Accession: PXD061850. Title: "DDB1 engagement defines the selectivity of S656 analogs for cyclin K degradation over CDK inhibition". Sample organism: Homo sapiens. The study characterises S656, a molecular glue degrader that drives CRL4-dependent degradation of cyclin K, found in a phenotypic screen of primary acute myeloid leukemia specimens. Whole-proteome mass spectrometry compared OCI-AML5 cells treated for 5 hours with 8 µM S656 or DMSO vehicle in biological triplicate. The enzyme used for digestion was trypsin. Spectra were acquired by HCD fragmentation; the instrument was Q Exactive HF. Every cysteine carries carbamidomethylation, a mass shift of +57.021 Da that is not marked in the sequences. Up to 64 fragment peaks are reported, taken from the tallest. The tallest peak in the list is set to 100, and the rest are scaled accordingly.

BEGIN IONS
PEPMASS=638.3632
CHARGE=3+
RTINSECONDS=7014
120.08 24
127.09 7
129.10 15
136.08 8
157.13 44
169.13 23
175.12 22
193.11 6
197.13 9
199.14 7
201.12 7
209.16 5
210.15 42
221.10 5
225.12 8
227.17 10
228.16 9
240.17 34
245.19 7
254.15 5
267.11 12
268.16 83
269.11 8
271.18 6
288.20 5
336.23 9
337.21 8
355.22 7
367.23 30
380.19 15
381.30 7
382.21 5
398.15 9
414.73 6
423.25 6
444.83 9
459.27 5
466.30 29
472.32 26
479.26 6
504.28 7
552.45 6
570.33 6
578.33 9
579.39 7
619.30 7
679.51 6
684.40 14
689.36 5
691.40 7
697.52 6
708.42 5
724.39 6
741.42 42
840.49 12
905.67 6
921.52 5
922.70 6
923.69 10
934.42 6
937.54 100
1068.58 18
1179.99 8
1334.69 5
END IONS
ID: [Delta:H(2)C(2)]-LQVVLEHMPVGPDAILR - 85%; anything else - 15%
Modified residues: an acetaldehyde adduct on the N-terminus | Theoretical neutral mass: 1912.0604 Da | Error: +3.8 ppm | Intensity explained: 64% | Taxon: Homo sapiens
Peak annotations: 175.12: y1 | 288.20: y2 | 472.32: y4 | 684.40: y6 | 741.42: y7 | 840.49: y8 | 937.54: y9 | 1068.58: y10 | 1334.69: y12 | 724.39: y13^2+ | 268.16: b2 | 367.23: b3 | 466.30: b4 | 579.39: b5 | 708.42: b6 | 423.25: b7^2+ | 271.18: y2-NH3 | 570.33: y5-NH3 | 691.40: b6-NH3 | 414.73: b7-NH3^2+ | 240.17: a2 | 169.13: PV-CO internal | 197.13: PV internal | 199.14: VV internal | 227.17: IL internal | 254.15: PVG internal | 267.11: EH internal | 269.11: HM internal | 380.19: LEH internal | 398.15: EHM internal | 479.26: VLEH internal